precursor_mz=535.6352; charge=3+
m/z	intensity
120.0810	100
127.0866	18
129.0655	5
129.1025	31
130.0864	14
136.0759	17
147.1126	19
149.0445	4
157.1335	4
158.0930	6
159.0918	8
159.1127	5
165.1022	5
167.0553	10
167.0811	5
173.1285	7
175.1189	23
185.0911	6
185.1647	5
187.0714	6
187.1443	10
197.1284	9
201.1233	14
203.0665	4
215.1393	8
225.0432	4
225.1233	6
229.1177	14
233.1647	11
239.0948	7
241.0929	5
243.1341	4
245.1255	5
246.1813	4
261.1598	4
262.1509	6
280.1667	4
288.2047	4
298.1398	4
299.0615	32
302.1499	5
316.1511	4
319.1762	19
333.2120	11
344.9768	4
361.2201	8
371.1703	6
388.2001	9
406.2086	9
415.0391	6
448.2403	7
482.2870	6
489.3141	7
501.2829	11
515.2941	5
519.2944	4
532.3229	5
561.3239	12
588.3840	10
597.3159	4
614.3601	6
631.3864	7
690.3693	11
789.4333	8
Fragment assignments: 120.08 [imm. F], 129.10 [y1-H2O], 130.09 [y1-NH3], 147.11 [y1], 246.18 [y2], 298.14 [int(LDS-H2O)], 302.15 [b2-NH3], 316.15 [int(LDS)], 319.18 [b2], 333.21 [y3], 388.20 [b3-H2O], 406.21 [b3], 448.24 [y4], 501.28 [b4-H2O], 519.29 [b4], 561.32 [y5], 690.37 [y6], 789.43 [y7]
Assignment: FK[+43.0058]SIPSIVELDSVK
How sure: 85%
Next best: [+43.0058]-FKSIPSIVELDSVK (5%)
PTMs: carbamylation on K2; Chemical formula: C73H121N17O23; Calculated monoisotopic mass: 1603.8821 Da; Backbone bonds with an ion: 10 of 13

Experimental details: Proteins were cut into peptides with trypsin. For these spectra the fragmentation method was HCD.